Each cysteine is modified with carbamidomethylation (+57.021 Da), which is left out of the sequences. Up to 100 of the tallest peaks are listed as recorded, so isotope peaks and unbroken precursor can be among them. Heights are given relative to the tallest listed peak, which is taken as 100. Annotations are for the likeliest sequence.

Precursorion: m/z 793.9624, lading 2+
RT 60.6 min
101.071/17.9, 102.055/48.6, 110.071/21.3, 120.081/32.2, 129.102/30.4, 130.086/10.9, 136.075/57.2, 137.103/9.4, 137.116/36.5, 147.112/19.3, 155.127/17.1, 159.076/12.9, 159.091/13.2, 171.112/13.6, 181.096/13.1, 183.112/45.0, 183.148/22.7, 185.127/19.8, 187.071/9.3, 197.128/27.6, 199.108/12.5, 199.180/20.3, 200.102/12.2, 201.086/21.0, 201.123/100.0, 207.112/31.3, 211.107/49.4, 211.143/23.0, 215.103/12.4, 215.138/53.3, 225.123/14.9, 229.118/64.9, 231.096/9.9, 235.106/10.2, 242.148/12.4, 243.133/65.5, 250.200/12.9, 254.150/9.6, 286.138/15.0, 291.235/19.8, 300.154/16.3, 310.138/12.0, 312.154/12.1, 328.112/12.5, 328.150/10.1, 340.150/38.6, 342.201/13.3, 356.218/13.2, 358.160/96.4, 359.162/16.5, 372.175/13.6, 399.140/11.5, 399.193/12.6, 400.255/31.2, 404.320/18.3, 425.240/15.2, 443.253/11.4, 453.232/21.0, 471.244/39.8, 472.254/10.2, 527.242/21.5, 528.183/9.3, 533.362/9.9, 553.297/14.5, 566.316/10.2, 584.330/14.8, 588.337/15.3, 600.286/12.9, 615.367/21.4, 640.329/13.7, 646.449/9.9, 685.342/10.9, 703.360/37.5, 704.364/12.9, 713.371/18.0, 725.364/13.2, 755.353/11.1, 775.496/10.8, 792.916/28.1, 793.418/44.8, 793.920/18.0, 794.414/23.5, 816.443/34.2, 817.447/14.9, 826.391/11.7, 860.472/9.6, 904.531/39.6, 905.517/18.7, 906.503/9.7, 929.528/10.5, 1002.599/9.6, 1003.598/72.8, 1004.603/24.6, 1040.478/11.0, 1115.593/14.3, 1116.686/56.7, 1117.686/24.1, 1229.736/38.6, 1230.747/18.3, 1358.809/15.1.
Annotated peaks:
- 155.13: y1
- 291.24: y2
- 404.32: y3
- 533.36: y4
- 646.45: y5
- 775.50: y6
- 904.53: y7
- 1003.60: y8
- 1116.69: y9
- 1358.81: y11
- 229.12: b2
- 358.16: b3
- 471.24: b4
- 584.33: b5
- 137.12: y1-H2O
- 211.11: b2-H2O
- 340.15: b3-H2O
- 453.23: b4-H2O
- 566.32: b5-H2O
- 102.06: a1
- 201.12: a2
- 342.20: int. VEI
- 356.22: int. EII
- 372.18: int. EEL
- 359.16: b3 13C
- 1004.60: y8 13C
- 1117.69: y9 13C
Hits:
- EVEIIVEELELK(+8.01)K(+8.01) (confidence 0.99)
PTMs: a heavy SILAC label on K12 and a heavy SILAC label on K13; Calculated mass: 1585.9149 Da; Precursor error: -3.0 ppm; Intensity explained: 39%; From protein: Nuclear apoptosis-inducing factor 1 (NAIF1, Q69YI7); Protein positions: 16-28; Organism: Homo sapiens; Measured neutral mass: 1585.910 Da

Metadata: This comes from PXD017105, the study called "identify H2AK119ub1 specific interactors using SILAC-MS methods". The sample was sourced from Homo sapiens. Recorded for this sample: strain: HEK293T; material: nuclear extract pull-down; extract: mononucleosome pull-down, in-gel digest; bait: H2AK119ub1 mononucleosome and unmodified H2A mononucleosome mixed. The peptides result from digestion with trypsin. Fragment spectra were generated by HCD and measured on Q Exactive.